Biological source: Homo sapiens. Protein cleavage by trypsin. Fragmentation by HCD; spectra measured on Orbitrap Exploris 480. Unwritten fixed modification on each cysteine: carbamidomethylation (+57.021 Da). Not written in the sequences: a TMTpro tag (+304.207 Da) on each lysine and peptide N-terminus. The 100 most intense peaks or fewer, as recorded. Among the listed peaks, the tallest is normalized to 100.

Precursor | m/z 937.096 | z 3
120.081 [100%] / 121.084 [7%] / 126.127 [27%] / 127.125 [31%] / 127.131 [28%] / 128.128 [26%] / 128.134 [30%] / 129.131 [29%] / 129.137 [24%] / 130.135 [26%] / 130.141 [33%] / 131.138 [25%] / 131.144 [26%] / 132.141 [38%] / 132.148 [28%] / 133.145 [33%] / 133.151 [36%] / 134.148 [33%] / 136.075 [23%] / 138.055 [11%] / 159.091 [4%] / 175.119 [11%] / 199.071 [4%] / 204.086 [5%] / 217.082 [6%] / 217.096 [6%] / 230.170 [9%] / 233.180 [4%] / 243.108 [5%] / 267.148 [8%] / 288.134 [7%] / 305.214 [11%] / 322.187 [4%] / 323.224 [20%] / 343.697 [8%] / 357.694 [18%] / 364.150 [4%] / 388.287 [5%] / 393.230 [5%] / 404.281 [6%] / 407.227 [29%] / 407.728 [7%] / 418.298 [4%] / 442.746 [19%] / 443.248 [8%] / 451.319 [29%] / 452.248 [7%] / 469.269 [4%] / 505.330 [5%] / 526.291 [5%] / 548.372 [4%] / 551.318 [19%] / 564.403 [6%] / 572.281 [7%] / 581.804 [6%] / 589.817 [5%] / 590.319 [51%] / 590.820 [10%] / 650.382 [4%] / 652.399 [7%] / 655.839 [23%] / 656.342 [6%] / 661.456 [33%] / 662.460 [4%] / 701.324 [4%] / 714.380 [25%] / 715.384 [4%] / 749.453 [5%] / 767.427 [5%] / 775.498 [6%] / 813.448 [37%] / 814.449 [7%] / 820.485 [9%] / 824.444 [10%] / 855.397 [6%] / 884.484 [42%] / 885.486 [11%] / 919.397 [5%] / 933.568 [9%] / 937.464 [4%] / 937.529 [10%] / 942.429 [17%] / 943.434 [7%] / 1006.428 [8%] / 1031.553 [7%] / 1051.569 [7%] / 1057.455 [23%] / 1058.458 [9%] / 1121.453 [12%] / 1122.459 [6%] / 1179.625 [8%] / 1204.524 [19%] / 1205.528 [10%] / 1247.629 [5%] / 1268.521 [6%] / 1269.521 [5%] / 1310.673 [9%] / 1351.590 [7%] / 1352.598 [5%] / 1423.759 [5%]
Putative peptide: M(ox)VYVAFSEFFFDSAM(ox)ESYFR 0.99
Cleavages seen: 15 of 19; Taxon: Homo sapiens; Observed mass: 2808.266 Da; Order taken from the database: S7-E8, A14-M15, S17-Y18
Fragment matches: {"120.081": "F immonium", "884.484": "b5", "132.141": "tag reporter", "813.448": "b4", "133.151": "tag reporter", "133.145": "tag reporter", "130.141": "tag reporter", "134.148": "tag reporter", "127.125": "tag reporter", "128.134": "tag reporter", "129.131": "tag reporter", "127.131": "tag reporter", "132.148": "tag reporter", "126.127": "tag reporter", "130.135": "tag reporter", "131.144": "tag reporter", "128.128": "tag reporter", "714.380": "b3", "131.138": "tag reporter", "129.137": "tag reporter", "136.075": "Y immonium", "1057.455": "y9-CH4SO", "1204.524": "y10-CH4SO", "551.318": "b2", "942.429": "y8-CH4SO", "1121.453": "y9", "305.214": "whole tag", "885.486": "b5 isotope", "175.119": "y1", "1205.528": "y10-CH4SO isotope", "1058.458": "y9-CH4SO isotope", "820.485": "b5-CH4SO", "1006.428": "y8", "121.084": "F immonium isotope", "1351.590": "y11-CH4SO", "814.449": "b4 isotope", "943.434": "y8-CH4SO isotope", "572.281": "y4", "452.248": "b1", "1031.553": "b6", "1268.521": "y10", "855.397": "y7-CH4SO", "1122.459": "y9 isotope", "749.453": "b4-CH4SO", "1269.521": "y10 isotope", "1247.629": "b8", "919.397": "y7", "1352.598": "y11-CH4SO isotope", "715.384": "b3 isotope", "322.187": "y2", "650.382": "b3-CH4SO", "364.150": "internal FSE", "701.324": "y5"}